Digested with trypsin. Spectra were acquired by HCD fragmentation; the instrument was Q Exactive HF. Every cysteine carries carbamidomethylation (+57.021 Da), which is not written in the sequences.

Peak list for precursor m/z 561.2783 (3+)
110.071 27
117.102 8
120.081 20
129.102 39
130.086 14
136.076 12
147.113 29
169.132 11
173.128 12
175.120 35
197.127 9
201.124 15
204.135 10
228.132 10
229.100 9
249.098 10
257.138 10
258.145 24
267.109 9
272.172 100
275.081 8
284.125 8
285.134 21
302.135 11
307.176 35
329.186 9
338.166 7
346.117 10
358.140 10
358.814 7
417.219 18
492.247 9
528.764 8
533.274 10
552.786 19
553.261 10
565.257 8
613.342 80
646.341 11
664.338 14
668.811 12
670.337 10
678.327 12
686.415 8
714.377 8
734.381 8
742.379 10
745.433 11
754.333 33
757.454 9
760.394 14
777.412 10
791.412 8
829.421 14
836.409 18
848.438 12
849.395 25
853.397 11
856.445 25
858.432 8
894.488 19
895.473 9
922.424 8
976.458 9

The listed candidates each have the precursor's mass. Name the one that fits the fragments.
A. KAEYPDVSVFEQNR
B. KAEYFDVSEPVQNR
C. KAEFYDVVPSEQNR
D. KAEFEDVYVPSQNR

(B)
How many b and y ions does each candidate match? 4 for A, 10 for B, 6 for C and 3 for D.

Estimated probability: 99%
What each peak is: 120.081 is immonium F; 136.076 is immonium Y; 175.120 is y1; 284.125 is int DVS-H2O; 302.135 is int DVS; 307.176 is y5^2+; 329.186 is b3; 417.219 is y3; 492.247 is b4; 613.342 is y5; 668.811 is y11-NH3^2+; 742.379 is y6; 754.333 is b6; 829.421 is y7; 853.397 is b7; 922.424 is b8-H2O